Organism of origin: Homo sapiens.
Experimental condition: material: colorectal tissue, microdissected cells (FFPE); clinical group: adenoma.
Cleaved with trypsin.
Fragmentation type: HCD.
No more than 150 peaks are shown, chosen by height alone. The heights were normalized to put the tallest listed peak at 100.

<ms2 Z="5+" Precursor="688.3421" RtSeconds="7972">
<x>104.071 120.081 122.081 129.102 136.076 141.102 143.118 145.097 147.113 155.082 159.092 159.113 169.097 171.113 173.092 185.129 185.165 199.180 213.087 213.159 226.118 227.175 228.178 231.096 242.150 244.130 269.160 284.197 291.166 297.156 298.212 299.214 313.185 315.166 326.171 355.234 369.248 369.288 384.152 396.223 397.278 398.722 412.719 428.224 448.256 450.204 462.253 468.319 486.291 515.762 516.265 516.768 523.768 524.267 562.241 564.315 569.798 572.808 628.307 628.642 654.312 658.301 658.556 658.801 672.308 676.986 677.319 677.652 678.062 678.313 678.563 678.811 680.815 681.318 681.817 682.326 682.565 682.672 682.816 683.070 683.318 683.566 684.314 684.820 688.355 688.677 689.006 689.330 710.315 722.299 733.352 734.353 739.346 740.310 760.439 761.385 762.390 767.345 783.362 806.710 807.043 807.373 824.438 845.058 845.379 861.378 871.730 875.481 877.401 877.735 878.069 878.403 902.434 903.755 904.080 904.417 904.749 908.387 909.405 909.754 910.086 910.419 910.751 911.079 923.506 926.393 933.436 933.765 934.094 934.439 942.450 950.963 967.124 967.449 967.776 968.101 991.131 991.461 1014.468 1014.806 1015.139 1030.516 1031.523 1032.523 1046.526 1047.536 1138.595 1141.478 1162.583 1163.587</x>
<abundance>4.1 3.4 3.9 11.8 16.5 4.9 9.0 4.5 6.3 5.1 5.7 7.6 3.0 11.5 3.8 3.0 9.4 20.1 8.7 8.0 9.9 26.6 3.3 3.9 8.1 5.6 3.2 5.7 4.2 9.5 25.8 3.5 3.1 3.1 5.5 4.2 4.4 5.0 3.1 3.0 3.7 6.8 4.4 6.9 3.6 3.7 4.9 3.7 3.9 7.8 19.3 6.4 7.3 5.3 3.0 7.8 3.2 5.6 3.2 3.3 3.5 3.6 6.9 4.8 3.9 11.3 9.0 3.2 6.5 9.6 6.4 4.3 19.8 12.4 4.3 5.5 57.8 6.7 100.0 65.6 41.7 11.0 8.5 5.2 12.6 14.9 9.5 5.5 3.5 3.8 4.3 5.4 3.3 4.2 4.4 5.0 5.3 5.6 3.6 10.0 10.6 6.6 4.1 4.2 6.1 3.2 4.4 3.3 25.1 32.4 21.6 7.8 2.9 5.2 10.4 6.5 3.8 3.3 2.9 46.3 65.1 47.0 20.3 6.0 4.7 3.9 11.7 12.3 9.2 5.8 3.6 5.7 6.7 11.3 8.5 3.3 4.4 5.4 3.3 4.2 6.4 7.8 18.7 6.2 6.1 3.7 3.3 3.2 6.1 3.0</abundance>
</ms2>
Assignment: LLAVAATAPPDAPNREEVFDERAANFEN[Deamidated]HSGK
Probability correct: 65%
Lower-ranked matches: LLAVAATAPPDAPNREEVFDERAAN[Deamidated]FENHSGK [20%]
The peaks do not settle the modification site.
Observed mass: 3436.674 Da
Peak identities, assuming the first:
910.086 y24³⁺ 13C
910.419 y24³⁺ 13C2
909.754 y24³⁺
877.735 y23³⁺ 13C
227.175 b2
298.212 b3
877.401 y23³⁺
878.069 y23³⁺ 13C2
910.751 y24³⁺ 13C3
199.180 a2
680.815 y12²⁺
681.318 y12²⁺ 13C
933.765 y25³⁺ 13C
129.102 y1-H2O
933.436 y25³⁺
807.043 y21³⁺ 13C
806.710 y21³⁺
226.118 int AAT-H2O
934.094 y25³⁺ 13C2
242.150 int AVA
878.403 y23³⁺ 13C3
1030.516 b20-H2O²⁺
428.224 y4
967.124 y26³⁺
807.373 y21³⁺ 13C2
1015.139 y28³⁺ 13C2
147.113 y1
284.197 int LAV
244.130 int AAT
369.288 a4
681.817 y12²⁺ 13C2
845.058 y22³⁺
355.234 int LAVA
1014.806 y28³⁺ 13C
291.166 y3
397.278 b4
468.319 b5
299.214 b3 13C
120.081 immonium F
1014.468 y28³⁺
228.178 b2 13C
315.166 int AATA
313.185 int AVAA